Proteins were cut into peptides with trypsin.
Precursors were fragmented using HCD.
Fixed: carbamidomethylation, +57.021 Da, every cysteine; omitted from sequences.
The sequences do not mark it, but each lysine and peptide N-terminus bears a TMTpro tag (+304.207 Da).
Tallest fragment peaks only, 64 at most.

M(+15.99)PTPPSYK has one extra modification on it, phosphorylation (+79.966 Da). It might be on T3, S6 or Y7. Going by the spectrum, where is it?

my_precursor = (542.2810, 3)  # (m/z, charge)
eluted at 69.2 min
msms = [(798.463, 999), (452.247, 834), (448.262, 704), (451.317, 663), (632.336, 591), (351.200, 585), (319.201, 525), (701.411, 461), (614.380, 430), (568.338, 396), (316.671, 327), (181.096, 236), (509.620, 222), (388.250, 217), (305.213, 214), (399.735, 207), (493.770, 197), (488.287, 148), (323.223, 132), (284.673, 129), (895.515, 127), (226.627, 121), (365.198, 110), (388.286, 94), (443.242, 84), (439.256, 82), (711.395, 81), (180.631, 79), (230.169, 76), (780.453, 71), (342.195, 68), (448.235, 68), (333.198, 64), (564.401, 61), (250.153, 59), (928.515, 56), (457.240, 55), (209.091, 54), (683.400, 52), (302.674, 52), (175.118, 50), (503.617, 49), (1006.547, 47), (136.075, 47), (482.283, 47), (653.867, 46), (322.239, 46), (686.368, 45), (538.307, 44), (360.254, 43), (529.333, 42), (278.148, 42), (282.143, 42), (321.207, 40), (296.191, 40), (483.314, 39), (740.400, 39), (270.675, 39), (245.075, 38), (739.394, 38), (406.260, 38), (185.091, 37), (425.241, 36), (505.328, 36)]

The modification is assigned to T3: M(+15.99)PT(+79.97)PPSYK. Compatible with y5^2 at 448.262, y3 at 701.411 and y4 at 798.463: T3. Not compatible: S6. What is seen for y5^2 at 448.262, y3 at 701.411 and y4 at 798.463 fits T3 and does not fit Y7.

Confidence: 99%
Fragment annotation:
- 136.075: imm(Y)
- 185.091: int(PS)
- 282.143: int(PPS)
- 305.213: tag ion
- 399.735: y4^2
- 439.256: y5-H2O^2
- 448.262: y5^2
- 451.317: y1
- 452.247: b1
- 509.620: precursor-H3PO4^3
- 538.307: y7-H3PO4^2
- 614.380: y2
- 632.336: b3-H3PO4
- 683.400: y3-H2O
- 701.411: y3
- 780.453: y4-H2O
- 798.463: y4
- 895.515: y5